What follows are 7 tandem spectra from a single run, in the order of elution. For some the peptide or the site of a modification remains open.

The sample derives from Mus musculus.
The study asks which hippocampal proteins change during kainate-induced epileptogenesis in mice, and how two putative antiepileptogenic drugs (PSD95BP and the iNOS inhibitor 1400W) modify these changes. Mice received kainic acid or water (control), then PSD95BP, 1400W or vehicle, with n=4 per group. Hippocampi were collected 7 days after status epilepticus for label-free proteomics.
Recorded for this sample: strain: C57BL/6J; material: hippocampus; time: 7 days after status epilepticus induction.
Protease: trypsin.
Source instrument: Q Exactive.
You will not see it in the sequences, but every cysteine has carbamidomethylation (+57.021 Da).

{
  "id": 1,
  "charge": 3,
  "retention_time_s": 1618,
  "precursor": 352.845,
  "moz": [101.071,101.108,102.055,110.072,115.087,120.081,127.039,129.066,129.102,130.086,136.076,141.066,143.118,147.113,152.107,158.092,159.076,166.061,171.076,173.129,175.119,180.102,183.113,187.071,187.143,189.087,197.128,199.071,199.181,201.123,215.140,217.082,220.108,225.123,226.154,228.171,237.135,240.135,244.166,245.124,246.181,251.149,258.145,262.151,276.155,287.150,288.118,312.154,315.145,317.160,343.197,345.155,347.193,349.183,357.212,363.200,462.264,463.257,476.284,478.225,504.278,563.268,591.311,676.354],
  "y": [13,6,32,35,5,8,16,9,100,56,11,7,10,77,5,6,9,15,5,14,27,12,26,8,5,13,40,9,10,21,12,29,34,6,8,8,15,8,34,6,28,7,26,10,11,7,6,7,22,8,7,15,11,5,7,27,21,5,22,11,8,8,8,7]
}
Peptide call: no confident match
Observed mass: 1055.513 Da

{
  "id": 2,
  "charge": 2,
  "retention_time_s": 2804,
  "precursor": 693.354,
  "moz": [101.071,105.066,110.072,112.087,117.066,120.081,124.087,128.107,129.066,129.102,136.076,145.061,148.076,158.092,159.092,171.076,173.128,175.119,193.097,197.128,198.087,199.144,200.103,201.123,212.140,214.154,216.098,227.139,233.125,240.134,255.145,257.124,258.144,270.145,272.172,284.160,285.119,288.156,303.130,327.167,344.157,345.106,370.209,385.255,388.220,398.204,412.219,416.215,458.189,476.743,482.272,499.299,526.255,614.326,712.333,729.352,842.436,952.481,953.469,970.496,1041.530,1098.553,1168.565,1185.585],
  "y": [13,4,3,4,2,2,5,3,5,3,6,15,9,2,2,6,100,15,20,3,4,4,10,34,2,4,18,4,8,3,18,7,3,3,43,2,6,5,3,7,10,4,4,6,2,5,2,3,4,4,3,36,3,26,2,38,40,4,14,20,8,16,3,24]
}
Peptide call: unidentified
Observed mass: 1384.693 Da

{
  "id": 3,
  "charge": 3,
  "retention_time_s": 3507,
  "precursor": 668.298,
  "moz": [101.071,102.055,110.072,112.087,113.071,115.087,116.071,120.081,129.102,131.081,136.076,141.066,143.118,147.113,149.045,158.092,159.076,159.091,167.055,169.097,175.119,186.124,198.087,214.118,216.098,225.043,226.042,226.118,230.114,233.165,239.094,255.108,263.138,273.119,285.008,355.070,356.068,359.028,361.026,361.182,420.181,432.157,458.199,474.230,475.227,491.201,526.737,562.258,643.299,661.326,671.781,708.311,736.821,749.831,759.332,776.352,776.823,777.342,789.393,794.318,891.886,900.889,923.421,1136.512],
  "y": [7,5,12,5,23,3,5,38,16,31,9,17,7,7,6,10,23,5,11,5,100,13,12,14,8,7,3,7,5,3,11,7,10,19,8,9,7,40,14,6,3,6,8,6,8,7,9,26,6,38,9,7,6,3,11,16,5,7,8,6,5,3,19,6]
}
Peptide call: no confident match
Observed mass: 2001.872 Da

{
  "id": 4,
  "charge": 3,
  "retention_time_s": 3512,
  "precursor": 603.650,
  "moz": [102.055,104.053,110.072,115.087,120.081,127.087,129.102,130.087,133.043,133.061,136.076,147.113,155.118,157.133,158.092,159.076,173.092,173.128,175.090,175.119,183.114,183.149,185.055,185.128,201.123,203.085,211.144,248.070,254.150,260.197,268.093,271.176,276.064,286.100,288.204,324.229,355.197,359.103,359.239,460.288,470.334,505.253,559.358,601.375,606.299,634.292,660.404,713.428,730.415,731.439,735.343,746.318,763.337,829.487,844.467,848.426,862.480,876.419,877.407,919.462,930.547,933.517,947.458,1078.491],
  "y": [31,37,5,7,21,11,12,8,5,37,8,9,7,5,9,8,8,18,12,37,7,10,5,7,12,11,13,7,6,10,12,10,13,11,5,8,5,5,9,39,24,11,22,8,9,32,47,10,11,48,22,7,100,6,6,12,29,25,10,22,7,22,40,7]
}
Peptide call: unknown
Observed mass: 1807.928 Da

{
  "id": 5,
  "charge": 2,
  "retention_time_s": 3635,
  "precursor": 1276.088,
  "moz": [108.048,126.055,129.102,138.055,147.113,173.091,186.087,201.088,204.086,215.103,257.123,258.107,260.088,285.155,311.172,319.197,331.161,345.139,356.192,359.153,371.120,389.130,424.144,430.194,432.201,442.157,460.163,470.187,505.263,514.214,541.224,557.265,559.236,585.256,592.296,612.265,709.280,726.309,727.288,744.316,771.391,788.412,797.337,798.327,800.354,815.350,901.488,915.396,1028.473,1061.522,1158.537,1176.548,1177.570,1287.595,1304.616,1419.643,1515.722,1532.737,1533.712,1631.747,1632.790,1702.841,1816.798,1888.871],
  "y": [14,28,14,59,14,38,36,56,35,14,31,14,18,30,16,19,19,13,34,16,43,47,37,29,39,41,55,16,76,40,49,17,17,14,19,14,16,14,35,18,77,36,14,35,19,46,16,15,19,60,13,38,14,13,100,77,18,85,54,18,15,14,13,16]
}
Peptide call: unidentified
Observed mass: 2550.161 Da

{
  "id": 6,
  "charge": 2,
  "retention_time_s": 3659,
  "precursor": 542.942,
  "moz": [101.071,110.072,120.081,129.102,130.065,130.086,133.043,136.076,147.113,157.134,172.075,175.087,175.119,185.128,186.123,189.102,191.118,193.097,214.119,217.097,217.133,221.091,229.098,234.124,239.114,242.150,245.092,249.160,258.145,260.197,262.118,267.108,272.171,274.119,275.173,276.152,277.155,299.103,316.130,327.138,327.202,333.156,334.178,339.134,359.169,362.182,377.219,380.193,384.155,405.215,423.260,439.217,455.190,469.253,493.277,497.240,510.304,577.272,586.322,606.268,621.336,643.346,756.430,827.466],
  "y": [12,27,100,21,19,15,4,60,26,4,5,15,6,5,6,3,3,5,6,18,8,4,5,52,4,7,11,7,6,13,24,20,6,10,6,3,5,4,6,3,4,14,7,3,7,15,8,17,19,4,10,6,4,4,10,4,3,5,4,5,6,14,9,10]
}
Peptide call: none found
Observed mass: 1083.869 Da

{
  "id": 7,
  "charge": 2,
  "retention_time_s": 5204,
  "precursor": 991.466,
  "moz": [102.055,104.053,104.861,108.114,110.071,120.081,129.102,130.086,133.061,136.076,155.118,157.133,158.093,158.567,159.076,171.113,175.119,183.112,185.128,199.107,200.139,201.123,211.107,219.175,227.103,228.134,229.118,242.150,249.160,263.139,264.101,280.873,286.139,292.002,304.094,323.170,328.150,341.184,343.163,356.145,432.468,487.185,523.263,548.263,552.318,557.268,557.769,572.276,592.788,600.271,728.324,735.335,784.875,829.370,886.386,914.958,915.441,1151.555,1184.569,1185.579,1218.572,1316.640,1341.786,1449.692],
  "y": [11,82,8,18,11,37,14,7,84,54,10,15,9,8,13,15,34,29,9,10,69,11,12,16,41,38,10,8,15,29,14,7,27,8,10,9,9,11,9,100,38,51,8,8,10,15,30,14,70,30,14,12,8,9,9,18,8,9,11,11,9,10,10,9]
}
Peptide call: unassigned
Observed mass: 1980.917 Da